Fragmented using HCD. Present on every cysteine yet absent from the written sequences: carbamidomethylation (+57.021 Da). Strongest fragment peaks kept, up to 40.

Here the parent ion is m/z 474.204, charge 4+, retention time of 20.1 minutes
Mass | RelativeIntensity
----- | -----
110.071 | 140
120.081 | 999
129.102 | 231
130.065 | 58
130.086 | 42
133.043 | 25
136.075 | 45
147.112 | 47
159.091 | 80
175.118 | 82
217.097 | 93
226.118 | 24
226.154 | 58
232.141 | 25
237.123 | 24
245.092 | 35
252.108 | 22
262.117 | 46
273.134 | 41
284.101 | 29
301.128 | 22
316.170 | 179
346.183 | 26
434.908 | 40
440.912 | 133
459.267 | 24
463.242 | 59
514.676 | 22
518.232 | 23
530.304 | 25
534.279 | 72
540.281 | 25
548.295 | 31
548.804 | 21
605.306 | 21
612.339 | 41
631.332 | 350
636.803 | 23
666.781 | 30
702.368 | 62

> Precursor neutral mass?
Neutral mass = 4 × (m/z − 1.00728) = 1892.787 Da.

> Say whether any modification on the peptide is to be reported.
Yes, report oxidation on M9.

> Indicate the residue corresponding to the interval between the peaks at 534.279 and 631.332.
The two peaks differ by 97.053; this matches proline (P), residue mass 97.053.

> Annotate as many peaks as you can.
110.071 -> imm. H; 120.081 -> imm. F; 133.043 -> imm. C(cam); 159.091 -> imm. W; 175.118 -> y1; 245.092 -> b2-17; 252.108 -> NH internal; 262.117 -> b2; 273.134 -> NW-28 internal; 301.128 -> NW internal; 316.170 -> y5^2+; 463.242 -> y3; 518.232 -> y9^2+; 534.279 -> y4; 631.332 -> y5; 666.781 -> y11^2+; 702.368 -> y6

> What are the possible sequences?
FNWNHCGEM(+15.99)APACKR (confident)

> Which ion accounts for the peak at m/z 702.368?
The ion at m/z 702.368 is y6, corresponding to the last 6 residues (APACKR), charge 1+.

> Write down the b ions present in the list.
b2.

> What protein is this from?
Folate receptor alpha (FOLR1, P15328), residues 84 to 98.

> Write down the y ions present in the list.
y1, y3, y4, y5, y6, y9 and y11.